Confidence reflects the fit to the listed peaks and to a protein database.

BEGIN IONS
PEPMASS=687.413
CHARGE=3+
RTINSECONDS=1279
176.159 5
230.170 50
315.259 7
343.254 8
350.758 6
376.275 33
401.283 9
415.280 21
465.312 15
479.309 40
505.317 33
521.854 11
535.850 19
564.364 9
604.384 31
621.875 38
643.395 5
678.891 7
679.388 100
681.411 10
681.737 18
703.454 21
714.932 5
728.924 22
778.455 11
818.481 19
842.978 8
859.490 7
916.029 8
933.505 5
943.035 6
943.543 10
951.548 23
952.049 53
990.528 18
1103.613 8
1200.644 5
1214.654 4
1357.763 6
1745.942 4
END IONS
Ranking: {"[TMT6plex]-IK[TMT6plex]EQLGDDVVEK[TMT6plex]": "99%"}
Calculated mass: 2059.2134 Da; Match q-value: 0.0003; Residues whose order the peaks leave open: none
Ion assignments:
679.388  b8++
230.170  cleaved tag
479.309  b4++
621.875  b7++
376.275  y1
505.317  y2
604.384  y3
728.924  b9++
703.454  y4
415.280  b3++
535.850  b5++
818.481  y5
990.528  y7
681.737  prec-NH3+++
778.455  b10++
681.411  prec-H2O+++
564.364  b6++
343.254  b1
842.978  b11++
1103.613  y8
859.490  y11++
315.259  a1
1357.763  b8
350.758  b2++
933.505  y6
1214.654  y9-NH3

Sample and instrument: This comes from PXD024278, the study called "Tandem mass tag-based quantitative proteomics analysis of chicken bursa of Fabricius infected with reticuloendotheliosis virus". organism=Gallus gallus. Conditions of this sample: strain: specific-pathogen-free chicken; material: bursa of Fabricius; fraction: 8. Digest: trypsin. The instrument in this experiment was Q Exactive Plus; ions were fragmented by HCD.